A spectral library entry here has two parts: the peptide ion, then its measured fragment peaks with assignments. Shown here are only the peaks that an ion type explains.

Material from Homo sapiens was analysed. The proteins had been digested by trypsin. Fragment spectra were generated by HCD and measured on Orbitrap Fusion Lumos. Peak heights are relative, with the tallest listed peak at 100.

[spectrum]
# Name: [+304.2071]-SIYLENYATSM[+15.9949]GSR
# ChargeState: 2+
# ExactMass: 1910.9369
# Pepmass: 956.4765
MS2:
- 136.0757:2 (immonium Y)
- 175.1187:3 (y1)
- 245.1240:1 (y2-NH3)
- 305.2143:3 (cleaved tag)
- 319.1728:1 (y3)
- 364.2513:1 (a1)
- 392.2467:8 (b1)
- 477.3357:2 (a2)
- 489.2406:1 (y5-CH4SO)
- 505.3308:6 (b2)
- 590.2877:1 (y6-CH4SO)
- 640.3996:1 (a3)
- 661.3254:2 (y7-CH4SO)
- 668.3943:7 (b3)
- 781.4781:5 (b4)
- 824.3902:2 (y8-CH4SO)
- 910.5200:5 (b5)
- 924.4764:100 (prec-CH4SO 2+)
- 938.4333:5 (y9-CH4SO)
- 947.4634:2 (prec-H2O 2+)
- 1002.4293:1 (y9)
- 1024.5616:5 (b6)
- 1067.4735:4 (y10-CH4SO)
- 1131.4760:1 (y10)
- 1159.6293:3 (a7)
- 1180.5580:5 (y11-CH4SO)
- 1187.6256:4 (b7)
- 1244.5565:1 (y11)
- 1258.6630:3 (b8)
- 1343.6206:7 (y12-CH4SO)
- 1407.6195:2 (y12)
- 1456.7051:6 (y13-CH4SO)
- 1520.7032:1 (y13)
- 1719.8153:2 (b13-H2O)
Estimated probability: 99%

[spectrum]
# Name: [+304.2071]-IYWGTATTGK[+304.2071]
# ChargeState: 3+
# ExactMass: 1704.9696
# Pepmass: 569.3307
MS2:
- 136.0758:4 (immonium Y)
- 141.0659:5 (int(GT-H2O))
- 145.0972:4 (int(TA-CO))
- 159.0764:4 (int(GT))
- 159.0916:31 (immonium W)
- 173.0920:5 (int(TA))
- 175.1076:5 (int(TT-CO))
- 185.0919:13 (int(TT-H2O))
- 203.1025:4 (int(TT))
- 244.1081:2 (int(WG))
- 256.1291:6 (int(TAT-H2O))
- 274.1393:2 (int(TAT))
- 296.1931:2 (y3-H2O 2+)
- 305.1985:4 (y3 2+)
- 305.2143:9 (cleaved tag)
- 327.1451:9 (int(WGT-H2O))
- 345.1556:2 (int(WGT))
- 346.7172:3 (y4-H2O 2+)
- 350.1498:4 (int(YW))
- 382.2356:3 (y5-H2O 2+)
- 390.3038:9 (a1)
- 418.2987:49 (b1)
- 432.7596:2 (y6-H2O 2+)
- 451.3203:31 (y1)
- 508.3416:100 (y2)
- 553.3671:5 (a2)
- 581.3618:88 (b2)
- 591.3784:3 (y3-H2O)
- 609.3890:50 (y3)
- 710.4368:31 (y4)
- 739.4459:9 (a3)
- 763.4630:5 (y5-H2O)
- 767.4407:28 (b3)
- 781.4735:6 (y5)
- 824.4620:46 (b4)
- 897.5142:6 (a5)
- 907.4987:25 (b5-H2O)
- 921.5306:3 (y7-H2O)
- 925.5092:21 (b5)
- 968.5519:2 (a6)
- 978.5368:5 (b6-H2O)
- 996.5452:12 (b6)
- 1079.5826:4 (b7-H2O)
- 1097.5944:2 (b7)
Estimated probability: 99%

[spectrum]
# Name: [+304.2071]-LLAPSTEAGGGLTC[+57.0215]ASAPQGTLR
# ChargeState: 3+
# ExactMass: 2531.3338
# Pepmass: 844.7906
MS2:
- 175.1189:10 (y1)
- 185.0919:5 (int(PS))
- 213.0867:10 (int(TE-H2O))
- 215.1390:5 (int(LT))
- 231.0973:4 (int(TE))
- 262.0858:5 (int(TC[+57.0215]))
- 288.2032:5 (y2)
- 415.1827:6 (int(PSTE))
- 418.2989:14 (b1)
- 446.2722:7 (y4)
- 531.3831:22 (b2)
- 574.3293:4 (y5)
- 602.4205:100 (b3)
- 654.3568:4 (y6-NH3)
- 671.3837:62 (y6)
- 742.4207:22 (y7)
- 768.4960:3 (b5-H2O)
- 786.5050:12 (b5)
- 829.4524:36 (y8)
- 869.5406:8 (b6-H2O)
- 887.5516:6 (b6)
- 900.4899:30 (y9)
- 1016.5946:14 (b7)
- 1060.5204:37 (y10)
- 1087.6333:15 (b8)
- 1144.6552:9 (b9)
- 1161.5671:48 (y11)
- 1201.6749:6 (b10)
- 1258.6954:13 (b11)
- 1274.6459:6 (y12)
- 1331.6753:7 (y13)
- 1371.7799:7 (b12)
- 1388.6936:6 (y14)
- 1427.7028:4 (y15-H2O)
- 1445.7158:18 (y15)
- 1516.7570:7 (y16)
Estimated probability: 90%